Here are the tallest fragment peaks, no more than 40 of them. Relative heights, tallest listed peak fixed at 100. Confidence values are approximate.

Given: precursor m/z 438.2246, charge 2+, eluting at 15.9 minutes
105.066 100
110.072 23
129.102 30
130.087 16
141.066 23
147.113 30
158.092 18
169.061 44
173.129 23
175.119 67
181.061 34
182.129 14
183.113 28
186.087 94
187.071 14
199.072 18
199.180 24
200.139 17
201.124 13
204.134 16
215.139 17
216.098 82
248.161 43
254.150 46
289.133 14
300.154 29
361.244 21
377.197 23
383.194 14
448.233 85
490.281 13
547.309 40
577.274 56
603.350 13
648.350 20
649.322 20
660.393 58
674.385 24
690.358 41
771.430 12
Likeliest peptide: ANLEAAMR (0.99)
PTMs: none; Error: +1.8 ppm; Matched intensity: 34%; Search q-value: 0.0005; Residues whose order the peaks leave open: A1-N2, A6-M7
Marked peaks: 158.092: a2 | 169.061: b2-NH3 | 175.119: y1 | 186.087: b2 | 289.133: y2-NH3 | 377.197: y3 | 448.233: y4 | 577.274: y5 | 690.358: y6

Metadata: This one is from Chlamydomonas reinhardtii. Protease for the digest: trypsin. Instrument = Q Exactive HF; fragmentation = HCD.